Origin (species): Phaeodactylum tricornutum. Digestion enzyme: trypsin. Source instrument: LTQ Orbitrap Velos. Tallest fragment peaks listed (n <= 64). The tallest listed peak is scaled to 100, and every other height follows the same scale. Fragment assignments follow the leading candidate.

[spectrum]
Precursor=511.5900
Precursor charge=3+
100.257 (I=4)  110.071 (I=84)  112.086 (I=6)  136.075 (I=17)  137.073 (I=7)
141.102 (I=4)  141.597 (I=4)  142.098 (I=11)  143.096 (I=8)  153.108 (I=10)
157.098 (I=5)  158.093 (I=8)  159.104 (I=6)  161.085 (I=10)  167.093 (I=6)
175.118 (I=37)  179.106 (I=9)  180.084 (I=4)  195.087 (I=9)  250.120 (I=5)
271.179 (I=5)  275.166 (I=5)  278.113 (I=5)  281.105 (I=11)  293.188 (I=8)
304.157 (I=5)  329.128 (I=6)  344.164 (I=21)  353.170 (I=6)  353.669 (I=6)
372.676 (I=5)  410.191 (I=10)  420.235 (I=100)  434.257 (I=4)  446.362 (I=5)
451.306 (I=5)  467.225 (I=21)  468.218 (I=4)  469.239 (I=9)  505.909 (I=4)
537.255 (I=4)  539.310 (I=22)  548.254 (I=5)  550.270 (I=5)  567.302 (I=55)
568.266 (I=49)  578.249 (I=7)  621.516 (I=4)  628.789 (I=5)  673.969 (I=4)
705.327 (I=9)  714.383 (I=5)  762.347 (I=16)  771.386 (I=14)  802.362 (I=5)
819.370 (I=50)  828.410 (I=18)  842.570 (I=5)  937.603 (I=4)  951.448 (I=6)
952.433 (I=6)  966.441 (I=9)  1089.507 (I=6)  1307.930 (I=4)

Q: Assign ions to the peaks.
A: y1 +R at 175.118; y2 +E at 304.157; y3 +Y at 467.225; y4 +T at 568.266; y5 +H at 705.327; y5++ at 353.170; y6 +G at 762.347; y7 +G at 819.370; y7++ at 410.191; y8 +F at 966.441; b1 +[+304.2054]-D at 420.235; b2 +F at 567.302; b3 +F at 714.383; b4 +G at 771.386; b5 +G at 828.410; y1-NH3 at 158.093; y4-H2O at 550.270; y5-H2O++ at 344.164; y6-H2O++ at 372.676; y7-NH3 at 802.362; y9-H2O++ at 548.254; a2 at 539.310; p-NH3+++ at 505.909; internal GH-CO at 167.093; internal GH at 195.087; immonium H at 110.071; immonium R-NH3 at 112.086; immonium Y at 136.075

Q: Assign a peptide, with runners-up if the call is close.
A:
1. [+304.2054]-DFFGGHTYER (prob. 90%)

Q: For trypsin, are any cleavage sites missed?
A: No site was missed.